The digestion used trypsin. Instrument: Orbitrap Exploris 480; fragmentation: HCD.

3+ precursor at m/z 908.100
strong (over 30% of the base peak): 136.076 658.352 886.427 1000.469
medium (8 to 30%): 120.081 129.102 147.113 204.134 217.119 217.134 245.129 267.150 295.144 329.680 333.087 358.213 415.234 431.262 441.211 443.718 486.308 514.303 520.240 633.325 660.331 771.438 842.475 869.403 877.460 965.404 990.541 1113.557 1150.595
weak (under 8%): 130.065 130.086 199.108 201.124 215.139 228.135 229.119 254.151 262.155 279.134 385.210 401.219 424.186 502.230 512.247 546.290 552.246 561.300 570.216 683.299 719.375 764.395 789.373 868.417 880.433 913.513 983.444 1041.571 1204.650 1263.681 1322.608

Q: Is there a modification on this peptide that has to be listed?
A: Yes, carbamidomethylation on C13.

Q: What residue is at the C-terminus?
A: That is lysine (K).

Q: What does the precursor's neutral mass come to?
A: Applying (m/z − 1.00728) × 3 yields 2721.278 Da.

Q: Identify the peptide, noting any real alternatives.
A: {"GVPFLPTYSAIGC[Carbamidomethyl]DMLNPENDNLGK": "99%"}

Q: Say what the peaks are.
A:
y1+: 147.113
y2+: 204.134
y4+: 431.262
y5+: 546.290
y6+: 660.331
y7+: 789.373
y8+: 886.427
y8++: 443.718
y9+: 1000.469
y10+: 1113.557
b3+: 254.151
b4+: 401.219
b5+: 514.303
y1-NH3+: 130.086
y8-H2O+: 868.417
y8-NH3+: 869.403
y9-NH3+: 983.444
a2+: 129.102
a5+: 486.308
internal GC[Carbamidomethyl]D: 333.087
internal PFL: 358.213
internal PTYSA: 520.240
internal PENDN: 570.216
internal PTYSAI: 633.325
internal PENDNL: 683.299
internal PFLPTY: 719.375
imm(F): 120.081
imm(Y): 136.076

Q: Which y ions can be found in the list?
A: y1, y2, y4, y5, y6, y7, y8, y9 and y10.

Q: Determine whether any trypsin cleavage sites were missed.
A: None.